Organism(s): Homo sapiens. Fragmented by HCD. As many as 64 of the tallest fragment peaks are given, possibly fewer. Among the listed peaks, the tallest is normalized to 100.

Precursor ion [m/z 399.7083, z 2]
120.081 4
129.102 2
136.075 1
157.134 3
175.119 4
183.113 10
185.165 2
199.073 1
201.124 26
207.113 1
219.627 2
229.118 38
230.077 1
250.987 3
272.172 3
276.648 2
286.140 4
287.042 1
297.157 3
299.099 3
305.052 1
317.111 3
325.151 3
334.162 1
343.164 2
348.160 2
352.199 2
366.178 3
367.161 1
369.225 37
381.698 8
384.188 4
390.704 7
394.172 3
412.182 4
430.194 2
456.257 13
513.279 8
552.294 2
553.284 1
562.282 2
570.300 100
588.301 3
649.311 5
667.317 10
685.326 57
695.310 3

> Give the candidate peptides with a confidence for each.
LDGGSPPR - very high

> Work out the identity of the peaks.
175.119 (y1) | 201.124 (a2) | 219.627 (y4-H2O^2) | 229.118 (b2) | 230.077 (internal-DGG) | 272.172 (y2) | 276.648 (y6-H2O^2) | 286.140 (b3) | 317.111 (internal-DGGS) | 325.151 (b4-H2O) | 334.162 (y7-H2O^2) | 343.164 (b4) | 352.199 (y3-NH3) | 369.225 (y3) | 390.704 (parent-H2O^2) | 412.182 (b5-H2O) | 430.194 (b5) | 456.257 (y4) | 513.279 (y5) | 552.294 (y6-H2O) | 570.300 (y6) | 667.317 (y7-H2O) | 685.326 (y7)

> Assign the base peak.
The signal at m/z 570.300 is annotated y6: the last 6 residues (GGSPPR), charge 1+.

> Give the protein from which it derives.
Protocadherin beta-16 (PCDHB16, Q9NRJ7), residues 215 to 222; number of other genes with the same peptide: 9.